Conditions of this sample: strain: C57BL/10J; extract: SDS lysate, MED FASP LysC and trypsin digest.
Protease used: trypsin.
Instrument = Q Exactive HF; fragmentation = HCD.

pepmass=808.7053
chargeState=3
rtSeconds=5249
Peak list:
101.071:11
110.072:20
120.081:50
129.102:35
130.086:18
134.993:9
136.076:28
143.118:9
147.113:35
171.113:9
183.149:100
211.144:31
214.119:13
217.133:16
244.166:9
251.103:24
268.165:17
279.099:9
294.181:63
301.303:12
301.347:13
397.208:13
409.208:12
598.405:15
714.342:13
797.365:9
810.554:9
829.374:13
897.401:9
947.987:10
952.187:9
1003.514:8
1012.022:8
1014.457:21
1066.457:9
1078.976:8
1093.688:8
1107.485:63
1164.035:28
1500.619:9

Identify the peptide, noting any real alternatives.
PLGESFAEFRSTGTDDGFTDFK (almost certain, 99%)

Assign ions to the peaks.
120.081 F immonium, 129.102 y1-H2O, 130.086 y1-NH3, 143.118 int(LG-CO), 147.113 y1, 171.113 int(LG), 183.149 a2, 211.144 b2, 268.165 b3, 294.181 y2, 397.208 b4, 409.208 y3, 714.342 y6, 797.365 y14^2, 829.374 y7, 897.401 y16^2, 1014.457 y18^2, 1078.976 y19^2, 1107.485 y20^2, 1164.035 y21^2

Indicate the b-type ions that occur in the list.
b2, b3 and b4.